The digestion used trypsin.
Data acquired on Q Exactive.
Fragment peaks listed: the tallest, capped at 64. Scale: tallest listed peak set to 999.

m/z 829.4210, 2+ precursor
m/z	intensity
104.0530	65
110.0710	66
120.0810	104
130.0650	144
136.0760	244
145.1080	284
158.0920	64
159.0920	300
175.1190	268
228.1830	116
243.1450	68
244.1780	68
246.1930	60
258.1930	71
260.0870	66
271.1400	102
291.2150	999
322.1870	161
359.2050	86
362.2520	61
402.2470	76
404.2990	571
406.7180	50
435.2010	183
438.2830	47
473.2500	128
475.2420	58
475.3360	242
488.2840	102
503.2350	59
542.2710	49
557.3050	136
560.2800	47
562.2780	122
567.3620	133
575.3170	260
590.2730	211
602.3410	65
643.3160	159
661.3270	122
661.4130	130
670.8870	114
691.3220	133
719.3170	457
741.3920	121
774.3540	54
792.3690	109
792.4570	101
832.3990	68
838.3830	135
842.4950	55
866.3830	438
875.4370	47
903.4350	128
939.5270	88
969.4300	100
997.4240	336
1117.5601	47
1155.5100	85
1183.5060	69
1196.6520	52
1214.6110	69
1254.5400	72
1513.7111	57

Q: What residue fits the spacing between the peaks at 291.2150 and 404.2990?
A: The interval measures 113.0840 and matches leucine or isoleucine (L/I), residue mass 113.0841.

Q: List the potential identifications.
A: (ac)-C(cam)DK(itraq4)EFMWALK(itraq4) (high)

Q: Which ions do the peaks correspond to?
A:
M immonium: 104.0530
F immonium: 120.0810
whole tag: 145.1080
W immonium: 159.0920
y1: 291.2150
internal K(itraq4)E: 402.2470
y2: 404.2990
y3: 475.3360
a3: 562.2780
b3: 590.2730
y4: 661.4130
y8++: 670.8870
a4: 691.3220
b4: 719.3170
y5: 792.4570
a5: 838.3830
b5: 866.3830
y6: 939.5270
a6: 969.4300
b6: 997.4240
a7: 1155.5100
b7: 1183.5060
b8: 1254.5400

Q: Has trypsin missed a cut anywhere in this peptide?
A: 1: after K3.

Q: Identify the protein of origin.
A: Myotrophin (Mtpn, P62774), residues 2 to 11.

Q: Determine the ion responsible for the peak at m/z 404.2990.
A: m/z 404.2990 represents y2, namely the last 2 residues (LK), charge 1+.

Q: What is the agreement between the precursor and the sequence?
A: That is an error of +1.6 ppm, since the calculated m/z is 829.4197.